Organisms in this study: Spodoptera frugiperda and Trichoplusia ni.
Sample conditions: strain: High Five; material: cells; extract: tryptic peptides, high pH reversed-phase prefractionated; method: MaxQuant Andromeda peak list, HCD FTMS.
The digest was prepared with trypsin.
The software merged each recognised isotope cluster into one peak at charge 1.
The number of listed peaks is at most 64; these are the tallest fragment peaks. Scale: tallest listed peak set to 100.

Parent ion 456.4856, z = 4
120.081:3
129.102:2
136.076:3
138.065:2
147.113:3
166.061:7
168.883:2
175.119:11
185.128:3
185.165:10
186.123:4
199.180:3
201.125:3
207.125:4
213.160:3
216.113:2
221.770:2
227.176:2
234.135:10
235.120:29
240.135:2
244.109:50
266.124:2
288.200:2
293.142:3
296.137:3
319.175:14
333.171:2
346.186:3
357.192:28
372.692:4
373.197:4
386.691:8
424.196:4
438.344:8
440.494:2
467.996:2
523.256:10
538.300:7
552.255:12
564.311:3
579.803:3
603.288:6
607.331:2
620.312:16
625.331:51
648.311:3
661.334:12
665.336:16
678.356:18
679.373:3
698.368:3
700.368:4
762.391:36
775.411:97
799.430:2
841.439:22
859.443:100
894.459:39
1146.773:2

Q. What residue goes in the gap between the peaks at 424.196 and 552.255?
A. Observed 128.059, residue mass 128.059, matched to glutamine (Q).

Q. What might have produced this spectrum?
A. GTHQQLLADPHSLYSR
ID confidence: 99%

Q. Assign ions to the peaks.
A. 175.119 -> y1, 538.300 -> y4, 625.331 -> y5, 762.391 -> y6, 859.443 -> y7, 523.256 -> y9(2+), 579.803 -> y10(2+), 700.368 -> y12(2+), 296.137 -> b3, 424.196 -> b4, 552.255 -> b5, 665.336 -> b6, 333.171 -> b6(2+), 372.692 -> y6-H2O(2+), 841.439 -> y7-H2O, 648.311 -> b6-NH3, 185.128 -> LA internal, 199.180 -> LL-CO internal, 201.125 -> SL internal, 207.125 -> PH-CO internal, 227.176 -> LL internal, 235.120 -> PH internal, 266.124 -> HQ internal, 136.076 -> imm Y

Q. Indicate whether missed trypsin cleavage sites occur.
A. Missed sites: 0.